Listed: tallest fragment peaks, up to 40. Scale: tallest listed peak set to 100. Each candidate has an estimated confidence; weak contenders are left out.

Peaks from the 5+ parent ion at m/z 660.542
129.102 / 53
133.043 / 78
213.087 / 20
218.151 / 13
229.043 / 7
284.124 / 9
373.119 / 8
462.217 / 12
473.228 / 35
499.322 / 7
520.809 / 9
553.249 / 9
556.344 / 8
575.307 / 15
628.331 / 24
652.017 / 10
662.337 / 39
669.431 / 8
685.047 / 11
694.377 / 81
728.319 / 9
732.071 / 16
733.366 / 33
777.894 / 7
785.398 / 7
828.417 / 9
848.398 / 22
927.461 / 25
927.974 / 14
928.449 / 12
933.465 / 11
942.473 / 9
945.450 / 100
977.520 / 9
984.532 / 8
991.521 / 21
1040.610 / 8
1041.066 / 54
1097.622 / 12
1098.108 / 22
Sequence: KVTVAGLAGKDPVQC[Carbamidomethyl]SRDVVIC[Carbamidomethyl]PDASLEDAK [secure]
Molecular formula: C139H236N40O48S2; Calculated monoisotopic mass: 3297.6697 Da; From protein: Parkinson disease protein 7 (PARK7, Q99497); Taxon: Homo sapiens; Neutral mass: 3297.674 Da; Order not shown by the fragments: K1-A5, A8-D11, P12-D18, E28-D29, A30-K31
Matched peaks: 218.151 -> y2, 462.217 -> y4, 575.307 -> y5, 662.337 -> y6, 733.366 -> y7, 848.398 -> y8, 945.450 -> y9, 473.228 -> y9²⁺, 553.249 -> y10²⁺, 499.322 -> b5, 556.344 -> b6, 669.431 -> b7, 1040.610 -> b11, 520.809 -> b11²⁺, 628.331 -> b18³⁺, 991.521 -> b19²⁺, 1041.066 -> b20²⁺, 694.377 -> b20³⁺, 1097.622 -> b21²⁺, 732.071 -> b21³⁺, 129.102 -> y1-H2O, 933.465 -> b18-NH3²⁺, 213.087 -> int(DP), 284.124 -> int(PDA), 373.119 -> int(C[Carbamidomethyl]PD), 133.043 -> imm. C(cam)

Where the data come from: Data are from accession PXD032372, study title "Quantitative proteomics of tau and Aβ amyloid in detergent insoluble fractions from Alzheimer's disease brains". The sample was sourced from Homo sapiens. Recorded for this sample: material: frontal cortex; clinical group: Alzheimer's disease. The proteins had been digested by Lys-N. Measured on Orbitrap Eclipse (HCD).